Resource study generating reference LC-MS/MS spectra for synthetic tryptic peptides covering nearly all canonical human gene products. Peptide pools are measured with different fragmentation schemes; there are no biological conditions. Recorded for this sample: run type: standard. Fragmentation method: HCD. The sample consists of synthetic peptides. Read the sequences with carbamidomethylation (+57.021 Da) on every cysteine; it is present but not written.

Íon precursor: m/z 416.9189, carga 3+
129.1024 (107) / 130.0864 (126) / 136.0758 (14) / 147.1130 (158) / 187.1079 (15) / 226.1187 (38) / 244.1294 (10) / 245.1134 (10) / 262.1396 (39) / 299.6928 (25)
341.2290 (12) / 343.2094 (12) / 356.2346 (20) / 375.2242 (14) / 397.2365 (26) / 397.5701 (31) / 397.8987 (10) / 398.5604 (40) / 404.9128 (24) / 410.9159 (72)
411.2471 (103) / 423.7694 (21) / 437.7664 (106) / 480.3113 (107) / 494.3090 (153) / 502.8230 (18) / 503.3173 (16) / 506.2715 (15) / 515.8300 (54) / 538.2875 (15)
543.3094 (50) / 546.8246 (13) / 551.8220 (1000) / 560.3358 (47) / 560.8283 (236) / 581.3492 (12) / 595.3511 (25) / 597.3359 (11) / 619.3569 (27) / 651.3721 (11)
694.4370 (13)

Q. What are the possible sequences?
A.
1. RALTRLYLDK	99%

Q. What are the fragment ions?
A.
m/z 147.11: y1
m/z 262.14: y2
m/z 375.22: y3
m/z 538.29: y4
m/z 651.37: y5
m/z 546.82: y9++
m/z 341.23: b3
m/z 299.69: b5++
m/z 356.23: b6++
m/z 437.77: b7++
m/z 494.31: b8++
m/z 551.82: b9++
m/z 129.10: y1-H2O
m/z 130.09: y1-NH3
m/z 244.13: y2-H2O
m/z 245.11: y2-NH3
m/z 581.35: b5-NH3
m/z 694.44: b6-NH3
m/z 543.31: b9-NH3++
m/z 410.92: prec-H2O+++
m/z 411.25: prec-NH3+++
m/z 136.08: imm(Y)

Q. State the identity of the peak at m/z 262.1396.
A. m/z 262.1396 is labelled y2, which refers to the last 2 residues (DK), charge 1+.

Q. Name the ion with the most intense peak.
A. The ion b9++ accounts for m/z 551.8220: the first 9 residues (RALTRLYLD), charge 2+.

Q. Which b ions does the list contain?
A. b3, b5, b6, b7, b8 and b9.